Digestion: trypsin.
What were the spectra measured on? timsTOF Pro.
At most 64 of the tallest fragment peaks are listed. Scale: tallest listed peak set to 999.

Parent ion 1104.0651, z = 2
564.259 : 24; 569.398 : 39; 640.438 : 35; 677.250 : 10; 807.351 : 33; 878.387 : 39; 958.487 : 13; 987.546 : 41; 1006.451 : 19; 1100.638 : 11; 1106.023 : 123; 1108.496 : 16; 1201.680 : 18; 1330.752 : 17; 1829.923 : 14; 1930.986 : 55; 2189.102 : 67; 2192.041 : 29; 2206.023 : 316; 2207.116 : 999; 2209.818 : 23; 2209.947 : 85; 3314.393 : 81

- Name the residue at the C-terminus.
  Lysine, i.e. K.

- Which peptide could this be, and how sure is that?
  YITGENEAGATIDMTAPVLIK (confidence 0.99)

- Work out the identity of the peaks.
  564.26: b5+ | 569.40: y5+ | 640.44: y6+ | 807.35: b7+ | 878.39: b8+ | 987.55: y9+ | 1006.45: b10+ | 1100.64: y10+ | 1201.68: y11+ | 1829.92: y18+ | 1930.99: y19+ | 2207.12: precursor+